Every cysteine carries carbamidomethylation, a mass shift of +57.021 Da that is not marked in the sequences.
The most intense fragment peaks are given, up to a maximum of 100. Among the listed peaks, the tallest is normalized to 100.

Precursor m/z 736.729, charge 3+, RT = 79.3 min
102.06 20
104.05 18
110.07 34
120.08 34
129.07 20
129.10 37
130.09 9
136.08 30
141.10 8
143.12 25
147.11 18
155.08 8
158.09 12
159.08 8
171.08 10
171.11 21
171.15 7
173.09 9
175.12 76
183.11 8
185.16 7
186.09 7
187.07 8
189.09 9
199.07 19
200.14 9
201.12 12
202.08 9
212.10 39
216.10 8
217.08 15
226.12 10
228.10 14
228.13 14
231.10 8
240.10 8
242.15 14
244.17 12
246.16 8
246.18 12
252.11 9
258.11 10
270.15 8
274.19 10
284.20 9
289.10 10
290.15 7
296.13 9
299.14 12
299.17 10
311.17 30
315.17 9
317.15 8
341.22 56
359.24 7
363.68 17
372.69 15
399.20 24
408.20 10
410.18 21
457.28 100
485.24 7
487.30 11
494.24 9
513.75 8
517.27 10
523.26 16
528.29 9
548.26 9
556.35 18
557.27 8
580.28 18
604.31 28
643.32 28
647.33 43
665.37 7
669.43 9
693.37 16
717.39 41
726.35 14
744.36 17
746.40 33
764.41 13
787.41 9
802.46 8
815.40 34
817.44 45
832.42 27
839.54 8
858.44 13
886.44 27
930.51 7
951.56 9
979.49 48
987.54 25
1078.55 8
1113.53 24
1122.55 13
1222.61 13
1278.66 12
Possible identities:
1. AGESVLVHGASGGVGLAVCQIAR - very high, 99%
Modifications: only the fixed ones
Matched intensity: 28%
Bond coverage: 12 of 22
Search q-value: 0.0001
Taxon: Felis catus
Fragment assignments: y1 175.12; y2 246.16; y3 359.24; y4 487.30; y5 647.33; y6 746.40; y7 817.44; y8 930.51; y9 987.54; b2 129.07; b3 258.11; b13 1122.55; b15 1278.66; y1-NH3 158.09; b3-H2O 240.10; internal SGG 202.08; internal GAS 216.10; internal GLA 242.15; internal LAV 284.20; internal VGLA 341.22; Imm-E 102.06; Imm-H 110.07

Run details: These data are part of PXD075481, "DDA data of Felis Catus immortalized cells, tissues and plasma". Species: Felis catus. The sample: material: brain tissue; health: healthy. Digested with trypsin. The peptide ions were fragmented by HCD; the mass spectrometer was Q Exactive HF.